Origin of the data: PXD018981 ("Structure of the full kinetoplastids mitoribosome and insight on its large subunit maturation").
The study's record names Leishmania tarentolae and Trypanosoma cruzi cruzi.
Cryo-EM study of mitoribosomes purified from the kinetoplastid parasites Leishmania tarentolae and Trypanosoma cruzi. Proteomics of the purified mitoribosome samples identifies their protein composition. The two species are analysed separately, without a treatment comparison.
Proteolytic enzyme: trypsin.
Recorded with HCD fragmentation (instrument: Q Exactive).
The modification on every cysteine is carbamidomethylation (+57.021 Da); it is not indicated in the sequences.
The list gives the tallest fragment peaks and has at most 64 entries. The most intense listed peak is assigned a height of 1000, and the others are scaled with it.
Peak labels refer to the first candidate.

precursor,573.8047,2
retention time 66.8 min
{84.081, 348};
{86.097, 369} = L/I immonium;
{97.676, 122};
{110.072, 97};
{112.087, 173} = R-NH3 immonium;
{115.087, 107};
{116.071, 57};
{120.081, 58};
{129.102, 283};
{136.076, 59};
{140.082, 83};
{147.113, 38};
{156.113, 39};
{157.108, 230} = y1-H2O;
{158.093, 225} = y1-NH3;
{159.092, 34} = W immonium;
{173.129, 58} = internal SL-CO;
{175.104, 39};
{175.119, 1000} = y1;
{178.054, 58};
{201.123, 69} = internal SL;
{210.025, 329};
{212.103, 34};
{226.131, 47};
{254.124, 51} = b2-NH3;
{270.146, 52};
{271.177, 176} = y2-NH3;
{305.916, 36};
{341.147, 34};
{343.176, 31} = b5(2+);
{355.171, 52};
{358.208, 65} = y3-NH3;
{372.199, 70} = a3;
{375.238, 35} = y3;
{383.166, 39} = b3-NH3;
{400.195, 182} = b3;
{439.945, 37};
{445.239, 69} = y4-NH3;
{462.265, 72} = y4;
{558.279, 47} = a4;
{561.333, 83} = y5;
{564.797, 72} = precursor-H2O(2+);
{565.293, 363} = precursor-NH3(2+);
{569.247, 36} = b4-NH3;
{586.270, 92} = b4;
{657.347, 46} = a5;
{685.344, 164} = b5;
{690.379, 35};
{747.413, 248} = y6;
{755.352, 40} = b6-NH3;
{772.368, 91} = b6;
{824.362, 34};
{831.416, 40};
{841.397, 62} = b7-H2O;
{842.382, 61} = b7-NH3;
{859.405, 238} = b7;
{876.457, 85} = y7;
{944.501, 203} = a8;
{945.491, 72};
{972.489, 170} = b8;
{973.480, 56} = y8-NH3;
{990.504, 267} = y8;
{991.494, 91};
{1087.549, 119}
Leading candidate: RNEWVSSLR
Estimated confidence: 99%
Formula: C49H79N17O15
Monoisotopic mass: 1145.5942 Da
Backbone bonds with an ion: 8 of 8
From protein: Uncharacterized protein (LtaPh_3437000, A0A640KTJ0)
Protein positions: 15-23
Organism: Leishmania tarentolae
Observed mass: 1145.595 Da
Residues whose order the peaks leave open: none